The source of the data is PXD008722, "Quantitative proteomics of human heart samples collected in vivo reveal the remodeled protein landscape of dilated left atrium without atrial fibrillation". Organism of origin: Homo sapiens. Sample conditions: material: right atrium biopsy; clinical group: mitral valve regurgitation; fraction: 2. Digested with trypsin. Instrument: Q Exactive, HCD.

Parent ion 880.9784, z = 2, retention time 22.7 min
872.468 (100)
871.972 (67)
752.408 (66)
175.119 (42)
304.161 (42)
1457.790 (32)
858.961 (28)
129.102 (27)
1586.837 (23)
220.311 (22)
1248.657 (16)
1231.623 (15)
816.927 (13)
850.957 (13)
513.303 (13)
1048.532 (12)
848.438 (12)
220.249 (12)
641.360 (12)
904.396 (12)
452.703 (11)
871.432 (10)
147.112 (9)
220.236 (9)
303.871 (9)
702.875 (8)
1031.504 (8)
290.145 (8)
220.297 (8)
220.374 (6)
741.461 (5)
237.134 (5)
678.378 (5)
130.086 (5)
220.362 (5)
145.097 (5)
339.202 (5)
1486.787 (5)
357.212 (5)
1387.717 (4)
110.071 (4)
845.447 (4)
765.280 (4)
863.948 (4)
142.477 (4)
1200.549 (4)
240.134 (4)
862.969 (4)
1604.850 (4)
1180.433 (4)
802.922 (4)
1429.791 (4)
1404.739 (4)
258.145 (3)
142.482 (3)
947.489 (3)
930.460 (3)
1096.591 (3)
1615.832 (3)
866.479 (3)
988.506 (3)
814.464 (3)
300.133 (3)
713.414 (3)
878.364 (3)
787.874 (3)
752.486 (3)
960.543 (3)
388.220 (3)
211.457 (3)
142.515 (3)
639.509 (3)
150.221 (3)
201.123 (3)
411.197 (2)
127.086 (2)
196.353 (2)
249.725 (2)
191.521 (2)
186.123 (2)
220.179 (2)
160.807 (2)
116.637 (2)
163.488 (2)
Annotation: {"175.119": "y1 +R", "304.161": "y2 +E", "947.489": "y8", "1048.532": "y9 +T", "1248.657": "y11 +SI", "1404.739": "y13 +GV", "702.875": "y13++", "752.408": "y14++ +V", "816.927": "y15++ +E", "258.145": "b2 +KE", "357.212": "b3 +V", "513.303": "b5 +GV", "713.414": "b7 +SI", "814.464": "b8 +T", "1457.790": "b14", "1586.837": "b15 +E", "930.460": "y8-NH3", "1031.504": "y9-NH3", "1231.623": "y11-NH3", "1387.717": "y13-NH3", "1486.787": "y14-NH3", "1615.832": "y15-NH3", "240.134": "b2-H2O", "339.202": "b3-H2O", "1429.791": "a14", "871.972": "parent-H2O++", "872.468": "parent-NH3++", "201.123": "int SI"}
Potential peptides:
* KEVGVSITGTTVREER (prob. 99%)
Formula: C73H129N23O27 | Calculated mass: 1759.9428 Da | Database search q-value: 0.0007 | From protein: Titin (TTN, Q8WZ42) | Position in protein: 900-915 | Neutral mass: 1759.942 Da | Order not shown by the fragments: G4-V5, S6-I7, G9-E14